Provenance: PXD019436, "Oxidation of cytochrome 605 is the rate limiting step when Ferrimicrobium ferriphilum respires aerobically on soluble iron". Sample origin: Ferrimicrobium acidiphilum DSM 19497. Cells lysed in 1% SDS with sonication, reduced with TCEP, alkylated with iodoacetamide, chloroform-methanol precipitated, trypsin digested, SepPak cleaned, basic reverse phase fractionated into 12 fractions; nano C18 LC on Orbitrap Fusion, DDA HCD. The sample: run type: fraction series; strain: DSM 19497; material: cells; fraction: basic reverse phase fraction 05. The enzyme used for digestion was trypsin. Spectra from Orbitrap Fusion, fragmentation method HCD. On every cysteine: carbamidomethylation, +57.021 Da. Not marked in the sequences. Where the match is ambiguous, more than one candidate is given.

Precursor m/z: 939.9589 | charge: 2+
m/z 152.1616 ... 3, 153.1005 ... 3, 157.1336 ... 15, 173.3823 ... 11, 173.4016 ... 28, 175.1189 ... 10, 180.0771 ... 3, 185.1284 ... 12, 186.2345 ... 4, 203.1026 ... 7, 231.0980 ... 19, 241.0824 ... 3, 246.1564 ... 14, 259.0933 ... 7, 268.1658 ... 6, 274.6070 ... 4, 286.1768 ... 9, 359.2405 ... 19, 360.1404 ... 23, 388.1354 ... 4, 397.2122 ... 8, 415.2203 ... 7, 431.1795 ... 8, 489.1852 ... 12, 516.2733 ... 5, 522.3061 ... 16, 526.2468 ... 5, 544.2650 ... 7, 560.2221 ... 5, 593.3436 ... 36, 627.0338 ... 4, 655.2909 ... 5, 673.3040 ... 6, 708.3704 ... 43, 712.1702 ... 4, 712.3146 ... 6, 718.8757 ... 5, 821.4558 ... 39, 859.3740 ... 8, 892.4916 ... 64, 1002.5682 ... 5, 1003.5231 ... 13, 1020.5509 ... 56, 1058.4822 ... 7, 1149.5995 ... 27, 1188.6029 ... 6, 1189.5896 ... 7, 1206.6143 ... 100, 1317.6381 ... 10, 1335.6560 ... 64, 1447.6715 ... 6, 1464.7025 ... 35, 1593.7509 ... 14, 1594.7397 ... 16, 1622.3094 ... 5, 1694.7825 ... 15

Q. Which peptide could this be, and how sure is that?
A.
1. AITEEEGEQALDAYLAR: near certain

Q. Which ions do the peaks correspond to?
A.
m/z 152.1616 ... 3 [n/a], 153.1005 ... 3 [n/a], 157.1336 ... 15 [a2], 173.3823 ... 11 [n/a], 173.4016 ... 28 [n/a], 175.1189 ... 10 [y1], 180.0771 ... 3 [n/a], 185.1284 ... 12 [b2], 186.2345 ... 4 [n/a], 203.1026 ... 7 [internal TE-CO], 231.0980 ... 19 [internal TE], 241.0824 ... 3 [internal EE-H2O], 246.1564 ... 14 [y2], 259.0933 ... 7 [internal EE], 268.1658 ... 6 [b3-H2O], 274.6070 ... 4 [n/a], 286.1768 ... 9 [b3], 359.2405 ... 19 [y3], 360.1404 ... 23 [internal TEE], 388.1354 ... 4 [internal EEE], 397.2122 ... 8 [b4-H2O], 415.2203 ... 7 [b4], 431.1795 ... 8 [n/a], 489.1852 ... 12 [internal TEEE], 516.2733 ... 5 [n/a], 522.3061 ... 16 [y4], 526.2468 ... 5 [b5-H2O], 544.2650 ... 7 [b5], 560.2221 ... 5 [n/a], 593.3436 ... 36 [y5], 627.0338 ... 4 [n/a], 655.2909 ... 5 [b6-H2O], 673.3040 ... 6 [b6], 708.3704 ... 43 [y6], 712.1702 ... 4 [n/a], 712.3146 ... 6 [b7-H2O], 718.8757 ... 5 [n/a], 821.4558 ... 39 [y7], 859.3740 ... 8 [b8], 892.4916 ... 64 [y8], 1002.5682 ... 5 [n/a], 1003.5231 ... 13 [y9-NH3], 1020.5509 ... 56 [y9], 1058.4822 ... 7 [b10], 1149.5995 ... 27 [y10], 1188.6029 ... 6 [y11-H2O], 1189.5896 ... 7 [y11-NH3], 1206.6143 ... 100 [y11], 1317.6381 ... 10 [y12-H2O], 1335.6560 ... 64 [y12], 1447.6715 ... 6 [y13-NH3], 1464.7025 ... 35 [y13], 1593.7509 ... 14 [y14], 1594.7397 ... 16 [n/a], 1622.3094 ... 5 [n/a], 1694.7825 ... 15 [y15]

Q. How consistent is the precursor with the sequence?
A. Theory gives m/z 939.9576; the error is then +1.4 ppm.